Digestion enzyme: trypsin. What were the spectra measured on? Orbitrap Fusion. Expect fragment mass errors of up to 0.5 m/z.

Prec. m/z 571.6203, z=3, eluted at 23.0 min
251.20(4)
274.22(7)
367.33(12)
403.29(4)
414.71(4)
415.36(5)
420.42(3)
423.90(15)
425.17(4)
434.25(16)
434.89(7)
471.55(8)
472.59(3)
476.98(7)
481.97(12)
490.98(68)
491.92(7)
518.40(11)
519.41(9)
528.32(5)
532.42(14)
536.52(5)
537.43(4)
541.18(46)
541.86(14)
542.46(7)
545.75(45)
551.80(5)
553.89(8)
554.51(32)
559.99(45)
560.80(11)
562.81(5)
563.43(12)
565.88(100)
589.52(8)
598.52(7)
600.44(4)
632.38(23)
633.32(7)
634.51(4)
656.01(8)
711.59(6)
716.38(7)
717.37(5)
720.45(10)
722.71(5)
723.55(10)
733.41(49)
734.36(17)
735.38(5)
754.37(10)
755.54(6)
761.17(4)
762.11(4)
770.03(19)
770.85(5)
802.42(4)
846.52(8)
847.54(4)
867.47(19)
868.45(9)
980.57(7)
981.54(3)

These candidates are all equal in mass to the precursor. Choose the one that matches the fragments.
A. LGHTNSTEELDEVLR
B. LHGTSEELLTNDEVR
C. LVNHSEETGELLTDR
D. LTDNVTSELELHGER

B: LHGTSEELLTNDEVR. Per candidate, the matched b and y ions number 5 for A, 19 for B, 1 for C and 2 for D.

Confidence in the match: near certain, 99%
Peak identities: b2 at 251.20, y2 at 274.22, y6^2 at 367.33, y3 at 403.29, y7^2 at 423.90, b8^2 at 434.25, b9-H2O^2 at 481.97, b9^2 at 490.98, y4 at 518.40, b10-H2O^2 at 532.42, b10^2 at 541.18, prec-H2O^3 at 565.88, b11-H2O^2 at 589.52, b11^2 at 598.52, y5 at 632.38, y5+i at 633.32, b12^2 at 656.01, y6-NH3 at 716.38, b13^2 at 720.45, y6 at 733.41, y6+i at 734.36, b7 at 754.37, b14^2 at 770.03, y7 at 846.52, y7+i at 847.54, b8 at 867.47, b8+i at 868.45, b9 at 980.57, b9+i at 981.54